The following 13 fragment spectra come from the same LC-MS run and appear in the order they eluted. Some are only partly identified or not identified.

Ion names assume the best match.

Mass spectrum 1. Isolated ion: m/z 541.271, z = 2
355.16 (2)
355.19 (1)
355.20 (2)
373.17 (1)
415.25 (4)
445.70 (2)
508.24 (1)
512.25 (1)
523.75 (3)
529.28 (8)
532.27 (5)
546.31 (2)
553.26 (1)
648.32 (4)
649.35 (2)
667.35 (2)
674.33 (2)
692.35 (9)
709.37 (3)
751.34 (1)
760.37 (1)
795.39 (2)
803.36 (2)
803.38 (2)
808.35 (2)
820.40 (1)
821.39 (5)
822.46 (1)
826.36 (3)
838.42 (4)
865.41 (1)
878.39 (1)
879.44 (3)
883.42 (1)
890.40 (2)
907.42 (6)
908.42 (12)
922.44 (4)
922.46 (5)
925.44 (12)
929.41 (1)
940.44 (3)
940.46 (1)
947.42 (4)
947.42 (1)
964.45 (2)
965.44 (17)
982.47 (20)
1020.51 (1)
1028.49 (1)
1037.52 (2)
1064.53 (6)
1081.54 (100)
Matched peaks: y4 = 546.31, y5 = 709.37, y5 2+ = 355.19, y6 = 838.42, y7 = 925.44, y8 = 982.47, b4 = 373.17, b7 = 751.34, b8 = 907.42, y3-NH3 = 415.25, y4-NH3 = 529.28, y5-NH3 = 692.35, y6-H2O = 820.40, y6-NH3 = 821.39, y7-NH3 = 908.42, y8-H2O = 964.45, y8-NH3 = 965.44, b4-H2O = 355.16, b8-NH3 = 890.40, b8-NH3 2+ = 445.70, precursor-H2O 2+ = 532.27, precursor = 1081.54
Rank 1: VGSEYNTRR, probability 99%
Modified residues: none
Molecular formula: C44H72N16O16
Calculated monoisotopic mass: 1080.5312 Da
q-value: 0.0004
Protein match: Galactokinase (galK, P0A6T4)
Taxon: Escherichia coli
Cleavage: one end was not made by the enzyme
Stretches of unproven order: N6-T7

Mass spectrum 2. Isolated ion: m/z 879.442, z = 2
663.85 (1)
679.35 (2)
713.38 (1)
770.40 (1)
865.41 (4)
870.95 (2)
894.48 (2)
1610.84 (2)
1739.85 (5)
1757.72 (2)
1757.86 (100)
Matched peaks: y8 = 865.41, b6 = 679.35, b12 2+ = 663.85, b13 2+ = 713.38, b14 2+ = 770.40, b15 = 1610.84
Rank 1: GKEQHVTIPAHQVNAE, probability 90%
Modified residues: none
Molecular formula: C75H120N24O25
Calculated monoisotopic mass: 1756.8856 Da
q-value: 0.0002
Protein match: Glutamine synthetase (glnA, P0A9C7)
Taxon: Escherichia coli
Cleavage: one end was not made by the enzyme
Stretches of unproven order: G1-V6, T7-I8, P9-Q12

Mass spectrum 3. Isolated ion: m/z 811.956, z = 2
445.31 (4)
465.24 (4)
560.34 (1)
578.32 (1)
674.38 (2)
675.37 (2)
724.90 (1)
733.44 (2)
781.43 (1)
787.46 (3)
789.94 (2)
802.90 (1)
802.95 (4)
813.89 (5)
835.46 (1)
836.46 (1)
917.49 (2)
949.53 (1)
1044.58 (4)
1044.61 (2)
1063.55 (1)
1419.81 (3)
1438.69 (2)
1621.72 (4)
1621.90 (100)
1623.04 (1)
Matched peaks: y4 = 445.31, y5 = 560.34, y6 = 674.38, y7 = 787.46, y9 = 1044.61, y12 = 1419.81, b4 = 465.24, b5 = 578.32, b7 = 835.46, b9-H2O = 1044.58, precursor-NH3 2+ = 802.95, precursor = 1621.90, b7 isotope = 836.46
Rank 1: TTYVIKELNDKGIK as its M+1 isotope, probability 80%; TTYVIKELN[Deamidated]DKGIK, probability 10%
The extra dalton could be deamidation or an isotope peak.
Protein match: D-galactose/methyl-galactoside binding periplasmic protein MglB (mglB, P0AEE5)
Taxon: Escherichia coli

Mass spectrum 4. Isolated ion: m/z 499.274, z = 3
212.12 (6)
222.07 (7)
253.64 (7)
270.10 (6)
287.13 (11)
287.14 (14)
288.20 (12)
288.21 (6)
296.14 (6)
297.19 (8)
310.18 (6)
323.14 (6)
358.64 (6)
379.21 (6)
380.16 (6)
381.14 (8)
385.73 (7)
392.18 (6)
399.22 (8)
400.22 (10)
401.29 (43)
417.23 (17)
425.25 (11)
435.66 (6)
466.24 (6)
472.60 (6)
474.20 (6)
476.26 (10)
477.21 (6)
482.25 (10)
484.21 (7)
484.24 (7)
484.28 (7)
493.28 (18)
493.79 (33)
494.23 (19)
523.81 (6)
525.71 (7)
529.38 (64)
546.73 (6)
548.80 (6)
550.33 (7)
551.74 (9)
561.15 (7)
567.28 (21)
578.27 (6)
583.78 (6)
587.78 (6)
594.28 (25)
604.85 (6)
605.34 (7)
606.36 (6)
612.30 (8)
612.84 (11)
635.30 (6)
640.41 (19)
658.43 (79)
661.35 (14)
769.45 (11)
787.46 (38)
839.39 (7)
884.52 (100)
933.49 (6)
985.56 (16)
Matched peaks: no ion series assigned
Rank 1: none found

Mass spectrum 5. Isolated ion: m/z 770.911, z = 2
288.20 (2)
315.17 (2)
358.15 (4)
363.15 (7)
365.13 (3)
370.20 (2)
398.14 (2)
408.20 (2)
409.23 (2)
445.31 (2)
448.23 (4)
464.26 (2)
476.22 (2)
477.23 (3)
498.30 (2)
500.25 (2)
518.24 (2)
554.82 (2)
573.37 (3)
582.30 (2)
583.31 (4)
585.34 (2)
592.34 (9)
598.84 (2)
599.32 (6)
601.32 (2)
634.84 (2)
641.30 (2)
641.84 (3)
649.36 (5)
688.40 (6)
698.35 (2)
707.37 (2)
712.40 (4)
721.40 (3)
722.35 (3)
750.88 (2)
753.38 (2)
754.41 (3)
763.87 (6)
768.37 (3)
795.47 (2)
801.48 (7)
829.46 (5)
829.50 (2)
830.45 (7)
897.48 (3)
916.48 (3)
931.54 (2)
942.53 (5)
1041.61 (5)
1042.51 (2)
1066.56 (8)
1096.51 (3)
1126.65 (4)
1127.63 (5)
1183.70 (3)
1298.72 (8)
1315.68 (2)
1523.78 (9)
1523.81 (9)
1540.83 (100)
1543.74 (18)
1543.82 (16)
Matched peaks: y4 = 445.31, y5 = 573.37, y6 = 688.40, y7 = 801.48, y10 = 1126.65, y11 2+ = 592.34, y12 2+ = 649.36, b3 = 358.15, b10 = 1096.51, y10-H2O 2+ = 554.82, b4-NH3 = 398.14
Rank 1: GWNGPVEIDQIKGK, probability 90%
Modified residues: none
Molecular formula: C69H109N19O21
Calculated monoisotopic mass: 1539.8045 Da
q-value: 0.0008
Protein match: Uracil phosphoribosyltransferase (upp, P0A8F2)
Taxon: Escherichia coli
Cleavage: one end was not made by the enzyme
Stretches of unproven order: G1-W2, P5-E7, I11-K14

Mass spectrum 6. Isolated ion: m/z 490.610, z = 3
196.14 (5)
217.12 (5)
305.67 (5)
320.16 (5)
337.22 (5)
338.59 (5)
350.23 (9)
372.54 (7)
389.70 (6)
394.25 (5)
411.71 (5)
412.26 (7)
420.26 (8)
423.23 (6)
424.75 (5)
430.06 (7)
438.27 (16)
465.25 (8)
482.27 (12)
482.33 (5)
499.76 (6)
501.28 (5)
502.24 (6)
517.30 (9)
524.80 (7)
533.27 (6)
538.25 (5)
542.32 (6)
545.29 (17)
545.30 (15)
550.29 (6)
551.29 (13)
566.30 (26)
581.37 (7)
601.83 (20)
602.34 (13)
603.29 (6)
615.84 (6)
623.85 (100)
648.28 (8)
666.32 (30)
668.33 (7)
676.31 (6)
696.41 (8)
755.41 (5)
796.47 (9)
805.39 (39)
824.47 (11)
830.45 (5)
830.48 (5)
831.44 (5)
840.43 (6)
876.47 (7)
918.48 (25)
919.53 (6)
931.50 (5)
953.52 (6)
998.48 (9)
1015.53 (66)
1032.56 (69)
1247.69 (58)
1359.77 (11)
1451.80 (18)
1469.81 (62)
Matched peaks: no ion series assigned
Rank 1: unidentified

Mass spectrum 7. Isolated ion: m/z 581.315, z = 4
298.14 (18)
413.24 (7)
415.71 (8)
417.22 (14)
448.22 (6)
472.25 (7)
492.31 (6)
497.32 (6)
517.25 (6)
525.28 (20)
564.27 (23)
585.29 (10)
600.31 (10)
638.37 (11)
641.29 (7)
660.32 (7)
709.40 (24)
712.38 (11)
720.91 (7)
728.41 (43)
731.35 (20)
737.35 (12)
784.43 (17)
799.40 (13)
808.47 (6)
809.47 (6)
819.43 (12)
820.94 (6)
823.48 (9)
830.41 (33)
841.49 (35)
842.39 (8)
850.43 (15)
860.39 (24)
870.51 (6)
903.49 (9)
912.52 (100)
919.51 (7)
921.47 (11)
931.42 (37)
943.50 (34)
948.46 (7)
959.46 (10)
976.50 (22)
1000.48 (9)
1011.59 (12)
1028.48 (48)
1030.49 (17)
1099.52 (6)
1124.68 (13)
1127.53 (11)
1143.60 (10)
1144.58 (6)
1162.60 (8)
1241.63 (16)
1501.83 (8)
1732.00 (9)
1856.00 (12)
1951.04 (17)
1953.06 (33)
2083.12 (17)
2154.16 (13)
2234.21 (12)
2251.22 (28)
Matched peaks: y7 = 728.41, y8 = 841.49, y9 = 912.52, y10 = 1011.59, y11 = 1124.68, y19 = 2083.12, y20 = 2154.16, y21 = 2251.22, b9 = 1028.48, b10 = 1099.52, y21-NH3 = 2234.21, b5-H2O = 448.22, a9 = 1000.48, int(PAE) = 298.14, int(PQRYDA) = 731.35
Rank 1: APAEPQRYDAVLVAIGRVPN[Deamidated]GK, probability 75%; other, probability 25%

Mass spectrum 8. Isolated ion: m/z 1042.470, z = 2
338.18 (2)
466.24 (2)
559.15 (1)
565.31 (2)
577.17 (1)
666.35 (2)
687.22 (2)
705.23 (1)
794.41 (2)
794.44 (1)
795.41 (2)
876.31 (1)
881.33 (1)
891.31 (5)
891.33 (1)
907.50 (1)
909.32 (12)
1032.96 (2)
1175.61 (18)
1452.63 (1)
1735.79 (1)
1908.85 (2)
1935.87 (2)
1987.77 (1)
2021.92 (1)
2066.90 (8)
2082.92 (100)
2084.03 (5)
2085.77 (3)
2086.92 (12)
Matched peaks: y2 = 338.18, y3 = 466.24, y4 = 565.31, y5 = 666.35, y7 = 794.41, y8 = 907.50, y11 = 1175.61, b6 = 577.17, b7 = 705.23, b9 = 909.32, b6-H2O = 559.15, b7-H2O = 687.22, b9-H2O = 891.31, a9 = 881.33
Rank 1: SSDDGDQGFPGNLGATVQYR, probability 90%
Modified residues: none
Molecular formula: C87H130N26O34
Calculated monoisotopic mass: 2082.9243 Da
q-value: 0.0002
Protein match: Aldose 1-epimerase (galM, P0A9C3)
Taxon: Escherichia coli
Cleavage: one end was not made by the enzyme
Stretches of unproven order: S1-D6, G8-F9, P10-N12, G14-A15, Y19-R20

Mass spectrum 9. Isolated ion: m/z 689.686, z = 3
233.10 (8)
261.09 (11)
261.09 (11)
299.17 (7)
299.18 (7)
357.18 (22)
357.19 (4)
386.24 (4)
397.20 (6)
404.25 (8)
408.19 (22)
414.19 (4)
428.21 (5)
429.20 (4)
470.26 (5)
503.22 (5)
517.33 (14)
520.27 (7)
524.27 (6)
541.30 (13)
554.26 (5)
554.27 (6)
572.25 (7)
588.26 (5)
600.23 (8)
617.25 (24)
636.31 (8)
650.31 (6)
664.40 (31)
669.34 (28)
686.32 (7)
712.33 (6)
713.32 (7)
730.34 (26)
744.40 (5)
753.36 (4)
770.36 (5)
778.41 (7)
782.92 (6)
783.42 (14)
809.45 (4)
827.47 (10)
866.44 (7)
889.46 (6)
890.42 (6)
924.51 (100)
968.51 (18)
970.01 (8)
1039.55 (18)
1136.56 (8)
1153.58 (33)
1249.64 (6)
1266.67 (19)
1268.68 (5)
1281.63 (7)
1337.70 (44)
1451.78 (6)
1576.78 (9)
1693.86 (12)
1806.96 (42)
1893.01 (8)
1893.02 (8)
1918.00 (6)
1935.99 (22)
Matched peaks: y3 = 404.25, y4 = 517.33, y5 = 664.40, y6 = 827.47, y7 = 924.51, y8 = 1039.55, y8 2+ = 520.27, y9 = 1153.58, y10 = 1266.67, y11 = 1337.70, y13 2+ = 782.92, y14 = 1693.86, y15 = 1806.96, y16 = 1935.99, y16 2+ = 968.51, b2 = 261.09, b4 = 503.22, b5 = 617.25, b6 = 730.34, y3-H2O = 386.24, y6-H2O = 809.45, y9-NH3 = 1136.56, y10-NH3 = 1249.64, y16-H2O = 1918.00, b5-NH3 = 600.23, b6-H2O = 712.33, b6-NH3 = 713.32, a2 = 233.10, int(NIA) = 299.17, int(LEN) = 357.18, int(PYF) = 408.19, int(ENIA) = 428.21, int(LENI) = 470.26, int(PYFIEK) = 778.41
Rank 1: MELENIALNDPYFIEKK, probability 99%
Modified residues: none
Molecular formula: C94H147N21O29S
Calculated monoisotopic mass: 2066.0394 Da
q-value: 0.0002
Protein match: Citrate synthase (gltA, P0ABH7)
Taxon: Escherichia coli
Cleavage: one end was not made by the enzyme
Stretches of unproven order: E15-K17

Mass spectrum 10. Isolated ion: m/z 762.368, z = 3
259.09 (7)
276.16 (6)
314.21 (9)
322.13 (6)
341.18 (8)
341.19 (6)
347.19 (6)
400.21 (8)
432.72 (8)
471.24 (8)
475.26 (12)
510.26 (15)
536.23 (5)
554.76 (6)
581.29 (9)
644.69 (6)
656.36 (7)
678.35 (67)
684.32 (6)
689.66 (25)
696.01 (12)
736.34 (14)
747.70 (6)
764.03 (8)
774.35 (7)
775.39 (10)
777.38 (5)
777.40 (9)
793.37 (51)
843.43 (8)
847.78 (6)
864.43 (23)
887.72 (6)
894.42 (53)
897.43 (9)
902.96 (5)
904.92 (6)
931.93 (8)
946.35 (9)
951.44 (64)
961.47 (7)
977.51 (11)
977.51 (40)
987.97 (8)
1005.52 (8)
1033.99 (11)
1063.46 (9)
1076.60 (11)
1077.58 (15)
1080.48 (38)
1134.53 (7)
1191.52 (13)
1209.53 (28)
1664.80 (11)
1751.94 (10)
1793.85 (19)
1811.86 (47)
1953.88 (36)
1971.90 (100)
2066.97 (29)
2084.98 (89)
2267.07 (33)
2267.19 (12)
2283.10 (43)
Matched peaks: y3 = 347.19, y4 = 510.26, y5 = 581.29, y6 = 678.35, y7 = 793.37, y8 = 894.42, y9 = 951.44, y10 = 1080.48, y11 = 1209.53, y14 2+ = 775.39, y15 = 1664.80, y16 = 1811.86, y17 = 1971.90, y18 = 2084.98, b3 = 314.21, b6 = 736.34, b7 = 864.43, b7 2+ = 432.72, b8 = 977.51, y10-NH3 = 1063.46, y11-H2O = 1191.52, y16-H2O = 1793.85, y16-H2O 2+ = 897.43, y17-H2O = 1953.88, y18-H2O = 2066.97, y18-H2O 2+ = 1033.99, int(EE) = 259.09
Rank 1: SLLC[Carbamidomethyl]FDKLVEEGTDPAYAEK, probability 99%
Modified residues: carbamidomethylation on C4
Molecular formula: C101H157N23O35S
Calculated monoisotopic mass: 2284.0933 Da
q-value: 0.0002
Protein match: Ketol-acid reductoisomerase (NADP(+)) (ilvC, P58256)
Taxon: Escherichia coli
Cleavage: one end was not made by the enzyme
Stretches of unproven order: S1-L2, A18-K20

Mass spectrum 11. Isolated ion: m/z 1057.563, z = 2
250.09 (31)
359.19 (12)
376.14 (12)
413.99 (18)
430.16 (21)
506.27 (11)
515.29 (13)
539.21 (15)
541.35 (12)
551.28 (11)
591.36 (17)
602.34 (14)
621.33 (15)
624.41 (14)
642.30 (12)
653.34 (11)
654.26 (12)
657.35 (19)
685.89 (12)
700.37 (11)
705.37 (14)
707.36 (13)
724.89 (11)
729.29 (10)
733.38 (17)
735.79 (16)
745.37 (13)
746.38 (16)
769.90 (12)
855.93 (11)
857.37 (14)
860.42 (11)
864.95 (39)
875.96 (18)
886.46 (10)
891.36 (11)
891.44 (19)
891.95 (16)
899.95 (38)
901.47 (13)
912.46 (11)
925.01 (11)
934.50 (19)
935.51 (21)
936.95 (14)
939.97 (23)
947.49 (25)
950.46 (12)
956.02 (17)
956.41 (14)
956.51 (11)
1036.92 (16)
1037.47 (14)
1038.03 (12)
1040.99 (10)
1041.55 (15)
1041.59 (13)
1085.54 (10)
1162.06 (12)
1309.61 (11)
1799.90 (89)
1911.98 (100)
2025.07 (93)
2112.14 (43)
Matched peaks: y7 = 745.37, b4 = 359.19, b5 = 506.27, b7 = 733.38, b18 2+ = 899.95, b19 = 1911.98, b19 2+ = 956.51, b20 = 2025.07, b17-NH3 2+ = 855.93, b18-NH3 2+ = 891.44, b19-H2O 2+ = 947.49
Rank 1: SSAIFINAGRGPVVDENALIA, probability 35%; other, probability 65%

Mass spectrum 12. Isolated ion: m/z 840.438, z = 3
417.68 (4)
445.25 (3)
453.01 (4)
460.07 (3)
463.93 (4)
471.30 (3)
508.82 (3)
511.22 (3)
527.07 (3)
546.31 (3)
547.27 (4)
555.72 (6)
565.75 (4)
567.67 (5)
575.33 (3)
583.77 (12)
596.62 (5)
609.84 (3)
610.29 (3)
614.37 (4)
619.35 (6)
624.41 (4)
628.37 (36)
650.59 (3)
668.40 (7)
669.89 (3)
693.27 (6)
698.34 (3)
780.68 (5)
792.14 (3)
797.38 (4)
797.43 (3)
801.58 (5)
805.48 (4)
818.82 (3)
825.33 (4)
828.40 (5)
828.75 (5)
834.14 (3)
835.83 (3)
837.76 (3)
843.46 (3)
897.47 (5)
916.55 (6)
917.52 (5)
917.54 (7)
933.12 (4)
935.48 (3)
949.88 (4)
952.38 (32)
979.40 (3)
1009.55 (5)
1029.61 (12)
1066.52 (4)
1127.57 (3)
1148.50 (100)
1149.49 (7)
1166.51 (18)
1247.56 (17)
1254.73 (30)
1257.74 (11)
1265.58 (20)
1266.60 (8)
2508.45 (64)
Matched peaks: y9 = 1029.61, y11 = 1254.73, b8 = 952.38, b10 = 1166.51, b10 2+ = 583.77, b11 = 1265.58, y11-NH3 2+ = 619.35, y12-H2O 2+ = 668.40, b10-H2O = 1148.50, b10-NH3 = 1149.49, b11-H2O = 1247.56
Rank 1: ASMRDDFEITVPQIDTLVEIVK, probability 60%; other, probability 40%

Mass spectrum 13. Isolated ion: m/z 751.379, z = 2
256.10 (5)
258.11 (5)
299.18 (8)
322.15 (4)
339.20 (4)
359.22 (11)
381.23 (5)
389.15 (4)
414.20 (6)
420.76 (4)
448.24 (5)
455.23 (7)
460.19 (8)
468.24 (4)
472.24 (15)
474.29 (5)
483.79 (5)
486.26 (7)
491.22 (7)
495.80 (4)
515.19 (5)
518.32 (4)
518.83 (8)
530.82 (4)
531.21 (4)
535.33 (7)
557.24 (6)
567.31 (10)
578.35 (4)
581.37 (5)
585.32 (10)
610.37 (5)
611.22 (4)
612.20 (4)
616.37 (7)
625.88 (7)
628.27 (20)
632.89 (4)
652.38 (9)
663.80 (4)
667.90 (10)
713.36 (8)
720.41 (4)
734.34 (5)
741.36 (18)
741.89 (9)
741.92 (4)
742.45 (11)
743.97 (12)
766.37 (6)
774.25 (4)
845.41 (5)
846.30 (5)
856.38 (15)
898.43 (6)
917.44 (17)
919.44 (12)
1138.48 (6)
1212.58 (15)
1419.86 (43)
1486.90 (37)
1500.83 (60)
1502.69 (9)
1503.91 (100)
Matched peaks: y9 = 917.44, b5 = 472.24, b6 = 585.32, b12 = 1212.58, b4-H2O = 339.20, b6-H2O = 567.31
Rank 1: GTVVDIPALC[Carbamidomethyl]DALAS, probability 60%; other, probability 40%

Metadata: The study's record names Saccharomyces cerevisiae and Escherichia coli str. K-12 substr. W3110. Experimental condition: extract: newly synthesised protein eluate (amino acid-blocked streptavidin beads). Protease: trypsin. MS used: Bruker Daltonics timsTOF series.